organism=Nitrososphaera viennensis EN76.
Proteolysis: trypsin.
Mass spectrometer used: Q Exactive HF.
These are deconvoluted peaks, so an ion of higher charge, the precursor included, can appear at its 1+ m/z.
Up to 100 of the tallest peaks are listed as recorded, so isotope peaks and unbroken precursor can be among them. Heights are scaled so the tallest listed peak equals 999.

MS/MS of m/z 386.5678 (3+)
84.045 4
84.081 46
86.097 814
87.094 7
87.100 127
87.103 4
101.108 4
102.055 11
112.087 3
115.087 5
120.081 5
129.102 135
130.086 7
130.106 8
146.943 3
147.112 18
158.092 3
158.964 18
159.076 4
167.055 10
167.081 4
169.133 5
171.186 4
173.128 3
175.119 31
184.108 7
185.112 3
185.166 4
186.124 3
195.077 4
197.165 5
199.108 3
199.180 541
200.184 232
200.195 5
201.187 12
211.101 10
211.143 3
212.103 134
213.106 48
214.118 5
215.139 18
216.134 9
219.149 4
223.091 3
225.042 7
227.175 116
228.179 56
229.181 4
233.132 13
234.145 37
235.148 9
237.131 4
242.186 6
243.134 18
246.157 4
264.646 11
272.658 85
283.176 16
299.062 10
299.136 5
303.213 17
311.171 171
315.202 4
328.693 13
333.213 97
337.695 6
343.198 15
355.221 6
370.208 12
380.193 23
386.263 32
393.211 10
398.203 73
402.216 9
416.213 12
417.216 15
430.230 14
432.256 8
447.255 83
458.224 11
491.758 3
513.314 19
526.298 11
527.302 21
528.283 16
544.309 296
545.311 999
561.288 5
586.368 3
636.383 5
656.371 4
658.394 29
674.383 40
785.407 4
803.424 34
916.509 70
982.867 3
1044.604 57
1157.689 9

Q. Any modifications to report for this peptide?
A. No modification to report.

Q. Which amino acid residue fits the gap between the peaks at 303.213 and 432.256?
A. They sit 129.043 apart, and that matches glutamate (E) (residue mass 129.043).

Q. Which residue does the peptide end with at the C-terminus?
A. R, arginine.

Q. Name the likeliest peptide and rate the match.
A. LKLEELEKR
P(correct): 0.99

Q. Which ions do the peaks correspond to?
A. 84.045 = immonium E-H2O, 84.081 = immonium K-NH3, 86.097 = immonium L/I, 87.100 = immonium L/I M+1, 101.108 = immonium K, 102.055 = immonium E, 112.087 = immonium R-NH3, 158.092 = y(1)-NH3, 169.133 = b(3)-H2O^2+, 175.119 = y(1), 234.145 = b(4)-NH3^2+, 242.186 = b(2), 303.213 = y(2), 328.693 = y(5)-H2O^2+, 337.695 = y(5)^2+, 393.211 = y(6)-H2O^2+, 402.216 = y(6)^2+, 432.256 = y(3), 656.371 = y(5)-H2O, 674.383 = y(5), 785.407 = y(6)-H2O, 803.424 = y(6), 916.509 = y(7), 1044.604 = y(8), 1157.689 = precursor

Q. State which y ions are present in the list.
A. y1, y2, y3, y5, y6, y7 and y8.

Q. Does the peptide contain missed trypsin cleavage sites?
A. 2 altogether: after K2 and K8.

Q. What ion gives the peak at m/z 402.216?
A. m/z 402.216 is assigned as y(6)^2+, that is, the last 6 residues (EELEKR), charge 2+.

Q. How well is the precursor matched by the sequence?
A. Theoretical m/z = 386.5678, thus error = 0.0 ppm.